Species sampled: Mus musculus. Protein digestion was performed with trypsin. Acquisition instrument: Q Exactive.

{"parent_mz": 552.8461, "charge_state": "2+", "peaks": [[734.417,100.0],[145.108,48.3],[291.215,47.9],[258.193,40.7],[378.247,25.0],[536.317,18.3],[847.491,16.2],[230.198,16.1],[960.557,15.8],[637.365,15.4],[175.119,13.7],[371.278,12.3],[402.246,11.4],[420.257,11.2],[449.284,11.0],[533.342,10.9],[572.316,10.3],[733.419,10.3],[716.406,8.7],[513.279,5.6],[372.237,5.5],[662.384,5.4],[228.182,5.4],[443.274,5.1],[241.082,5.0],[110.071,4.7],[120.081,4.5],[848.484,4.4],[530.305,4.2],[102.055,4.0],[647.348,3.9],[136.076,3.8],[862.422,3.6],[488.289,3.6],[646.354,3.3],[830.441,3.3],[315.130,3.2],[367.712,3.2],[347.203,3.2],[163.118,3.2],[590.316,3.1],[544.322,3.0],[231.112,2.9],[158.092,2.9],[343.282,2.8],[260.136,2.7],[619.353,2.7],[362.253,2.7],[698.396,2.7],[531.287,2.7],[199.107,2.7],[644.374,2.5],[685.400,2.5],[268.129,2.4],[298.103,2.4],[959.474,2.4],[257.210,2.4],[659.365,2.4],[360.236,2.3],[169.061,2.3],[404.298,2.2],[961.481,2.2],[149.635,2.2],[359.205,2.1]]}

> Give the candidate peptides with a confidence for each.
1) [iTRAQ4plex]-IIPTSASK[iTRAQ4plex] [99%]

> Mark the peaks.
intact tag at 145.108 | internal PT at 199.107 | a1 at 230.198 | b1 at 258.193 | y1 at 291.215 | a2 at 343.282 | y2-H2O at 360.236 | y6^2+ at 367.712 | b2 at 371.278 | y2 at 378.247 | y3 at 449.284 | y4 at 536.317 | y5-H2O at 619.353 | y5 at 637.365 | y6-H2O at 716.406 | y6 at 734.417

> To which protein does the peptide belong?
Vesicle-associated membrane protein-associated protein B (Vapb, Q9QY76), residues 140 to 147.